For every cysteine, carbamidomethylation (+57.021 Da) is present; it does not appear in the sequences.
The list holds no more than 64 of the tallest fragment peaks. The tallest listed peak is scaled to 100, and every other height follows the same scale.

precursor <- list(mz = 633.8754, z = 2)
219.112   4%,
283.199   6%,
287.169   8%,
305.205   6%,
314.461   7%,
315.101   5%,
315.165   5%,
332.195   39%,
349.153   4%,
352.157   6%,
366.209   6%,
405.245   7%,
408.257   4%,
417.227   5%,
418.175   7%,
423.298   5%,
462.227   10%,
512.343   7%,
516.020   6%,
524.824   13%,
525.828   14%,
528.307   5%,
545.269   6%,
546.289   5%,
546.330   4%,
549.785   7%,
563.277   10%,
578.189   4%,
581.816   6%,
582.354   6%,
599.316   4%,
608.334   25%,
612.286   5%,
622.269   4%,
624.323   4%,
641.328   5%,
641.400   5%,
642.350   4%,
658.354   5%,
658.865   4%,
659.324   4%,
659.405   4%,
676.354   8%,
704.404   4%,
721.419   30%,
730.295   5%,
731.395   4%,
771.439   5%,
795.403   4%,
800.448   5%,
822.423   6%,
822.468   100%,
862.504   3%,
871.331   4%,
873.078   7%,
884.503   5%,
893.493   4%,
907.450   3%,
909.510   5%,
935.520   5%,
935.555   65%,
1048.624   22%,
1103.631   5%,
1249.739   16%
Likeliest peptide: FAILTLNSFLK
Match confidence: 0.99
Modifications: none
Chemical formula: C62H99N13O15
Theoretical neutral mass: 1265.7384 Da
Precursor error: -1.7 ppm
Cleavages seen: 5 of 10
Source protein: eIF-2-alpha kinase activator GCN1 (GCN1, P33892)
Residues: 2430-2440
Organism: Saccharomyces cerevisiae
Observed mass: 1265.736 Da
Order not fixed by the main ion series: F1-A2, N7-K11
Identified fragments: {"y7": 822.468, "y8": 935.555, "b3": 332.195, "y6": 721.419, "y5": 608.334, "y9": 1048.624, "y9^2": 524.824, "b5-H2O": 528.307, "internal LNS": 315.165, "b10-NH3": 1103.631, "b6-H2O": 641.400, "b2": 219.112, "b6": 659.405, "y6-NH3": 704.404, "b5": 546.330}

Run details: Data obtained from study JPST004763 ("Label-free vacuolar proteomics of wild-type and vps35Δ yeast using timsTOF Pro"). organism=Saccharomyces cerevisiae. Sample details: strain: BY4741; material: isolated vacuoles; genotype: vps35 deletion; time: stationary phase. Enzymatic digestion was performed using trypsin. Instrument used: timsTOF Pro.